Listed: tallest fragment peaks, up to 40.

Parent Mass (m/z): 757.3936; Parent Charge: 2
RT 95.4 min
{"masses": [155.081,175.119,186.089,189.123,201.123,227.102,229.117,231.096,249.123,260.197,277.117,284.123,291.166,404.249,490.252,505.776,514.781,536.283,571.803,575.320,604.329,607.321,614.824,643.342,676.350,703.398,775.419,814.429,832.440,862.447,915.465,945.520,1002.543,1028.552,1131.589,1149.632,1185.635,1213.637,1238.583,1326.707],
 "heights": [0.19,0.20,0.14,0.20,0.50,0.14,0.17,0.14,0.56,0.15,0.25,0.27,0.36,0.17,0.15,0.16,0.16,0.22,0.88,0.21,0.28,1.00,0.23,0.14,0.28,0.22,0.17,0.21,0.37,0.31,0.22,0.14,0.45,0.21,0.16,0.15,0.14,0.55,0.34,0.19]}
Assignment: DLGPEGLEVAEISGK
Match probability: 99%
Modifications: none; Elemental formula: C65H108N16O25; Theoretical neutral mass: 1512.7672 Da; Precursor mass error: +3.6 ppm; Share of listed intensity explained: 32%; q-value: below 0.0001; Protein match: Methyltransferase type 11 domain-containing protein (SPO2220, Q5LRA9); Residues: 49-63; Protein's organism: Ruegeria pomeroyi; Precursor neutral mass: 1512.773 Da; Stretches of unproven order: D1-L2, A10-E11, S13-K15
Fragment matches: a2+ (201.123), b2+ (229.117), internal-GPE (284.123), y3+ (291.166), y4+ (404.249), y6+ (604.329), y12++ (614.824), y7+ (703.398), y8-H2O+ (814.429), y8+ (832.440), y9+ (945.520), y10+ (1002.543), y11+ (1131.589)

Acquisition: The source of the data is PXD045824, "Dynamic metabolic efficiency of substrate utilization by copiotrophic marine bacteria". Organisms in this study: Alteromonas macleodii and Ruegeria pomeroyi DSS-3. Sample details: strain: DSS-3; material: cells; medium: acetate. For digestion, trypsin was used. Acquisition was done on Orbitrap Fusion.